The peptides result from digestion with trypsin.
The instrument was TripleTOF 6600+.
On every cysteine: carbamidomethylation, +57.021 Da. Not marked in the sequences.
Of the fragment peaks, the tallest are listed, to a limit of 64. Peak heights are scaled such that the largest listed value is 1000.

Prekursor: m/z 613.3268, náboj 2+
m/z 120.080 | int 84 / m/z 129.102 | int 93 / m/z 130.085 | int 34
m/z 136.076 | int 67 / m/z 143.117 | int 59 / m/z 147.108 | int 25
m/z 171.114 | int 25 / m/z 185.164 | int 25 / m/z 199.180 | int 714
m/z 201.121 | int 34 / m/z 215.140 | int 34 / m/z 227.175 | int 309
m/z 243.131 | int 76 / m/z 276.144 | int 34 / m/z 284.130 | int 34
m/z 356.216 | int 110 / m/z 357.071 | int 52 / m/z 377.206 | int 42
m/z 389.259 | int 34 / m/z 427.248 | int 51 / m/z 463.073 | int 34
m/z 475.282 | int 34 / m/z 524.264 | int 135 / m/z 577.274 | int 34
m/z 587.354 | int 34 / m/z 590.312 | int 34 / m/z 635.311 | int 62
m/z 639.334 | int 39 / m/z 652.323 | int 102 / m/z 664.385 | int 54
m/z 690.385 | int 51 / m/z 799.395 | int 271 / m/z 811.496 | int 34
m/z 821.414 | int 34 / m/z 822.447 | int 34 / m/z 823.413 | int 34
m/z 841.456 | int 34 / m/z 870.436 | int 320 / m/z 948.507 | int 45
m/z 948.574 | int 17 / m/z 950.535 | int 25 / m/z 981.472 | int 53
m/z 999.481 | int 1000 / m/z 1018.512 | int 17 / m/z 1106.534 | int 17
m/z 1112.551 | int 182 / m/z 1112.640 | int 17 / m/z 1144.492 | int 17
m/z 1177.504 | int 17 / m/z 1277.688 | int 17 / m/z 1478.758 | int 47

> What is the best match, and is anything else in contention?
LLEAFQFTEK
ID confidence: 0.99

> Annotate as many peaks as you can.
- 120.080: immonium F
- 129.102: y(1)-H2O
- 130.085: y(1)-NH3
- 199.180: a(2)
- 215.140: internal-LE-CO
- 227.175: b(2)
- 243.131: internal-LE
- 356.216: b(3)
- 377.206: y(3)
- 427.248: b(4)
- 524.264: y(4)
- 635.311: y(5)-NH3
- 652.323: y(5)
- 799.395: y(6)
- 870.436: y(7)
- 981.472: y(8)-H2O
- 999.481: y(8)
- 1112.551: y(9)